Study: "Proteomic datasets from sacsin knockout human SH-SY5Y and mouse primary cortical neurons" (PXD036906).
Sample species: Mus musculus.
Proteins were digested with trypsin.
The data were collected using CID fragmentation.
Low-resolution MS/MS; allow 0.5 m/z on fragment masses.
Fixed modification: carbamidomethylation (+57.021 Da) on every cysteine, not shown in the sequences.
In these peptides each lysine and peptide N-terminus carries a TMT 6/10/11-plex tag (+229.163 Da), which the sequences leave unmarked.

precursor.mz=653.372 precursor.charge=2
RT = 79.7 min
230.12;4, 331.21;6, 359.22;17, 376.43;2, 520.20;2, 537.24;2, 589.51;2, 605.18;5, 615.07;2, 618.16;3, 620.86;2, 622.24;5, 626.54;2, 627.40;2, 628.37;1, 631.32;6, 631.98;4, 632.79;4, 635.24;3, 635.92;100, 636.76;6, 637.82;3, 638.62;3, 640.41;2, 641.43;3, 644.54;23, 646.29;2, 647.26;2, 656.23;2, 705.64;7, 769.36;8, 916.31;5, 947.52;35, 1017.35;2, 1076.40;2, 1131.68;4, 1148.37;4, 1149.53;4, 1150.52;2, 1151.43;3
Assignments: y8 947.52, b1 +E 359.22, b5 769.36, b8 +FTN 1131.68, a1 331.21, prec-H2O 2+ 644.54
ID: EPSLIFTNR
P(correct): 99%
Alternatives: none
Modifications: only the fixed ones | Calculated mass: 1304.7291 Da | Explained intensity: 31% | Backbone bonds with an ion: 3 of 8 | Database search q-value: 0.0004 | Taxon: Mus musculus | Order not shown by the fragments: P2-I5, F6-N8